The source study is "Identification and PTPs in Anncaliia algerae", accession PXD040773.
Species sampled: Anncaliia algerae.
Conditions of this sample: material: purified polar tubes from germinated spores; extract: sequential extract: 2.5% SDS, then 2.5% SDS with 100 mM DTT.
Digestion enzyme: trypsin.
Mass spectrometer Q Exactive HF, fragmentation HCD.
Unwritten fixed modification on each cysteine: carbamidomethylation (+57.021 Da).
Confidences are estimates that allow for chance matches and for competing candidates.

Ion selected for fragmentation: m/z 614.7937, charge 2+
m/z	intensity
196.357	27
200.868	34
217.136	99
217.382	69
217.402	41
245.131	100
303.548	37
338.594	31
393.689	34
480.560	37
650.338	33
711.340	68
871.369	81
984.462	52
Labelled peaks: 711.340 [y7], 871.369 [y8 +C], 984.462 [y9 +I], 245.131 [b2 +ML], 217.136 [a2]
Best match: MLICGASAYSR (90%)
Formula: C51H85N15O16S2 | Calculated mass: 1227.5740 Da | Error: -0.9 ppm | Matched intensity: 54% | Cleavages seen: 3 of 10 | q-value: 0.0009 | Stretches of unproven order: M1-L2, G5-R11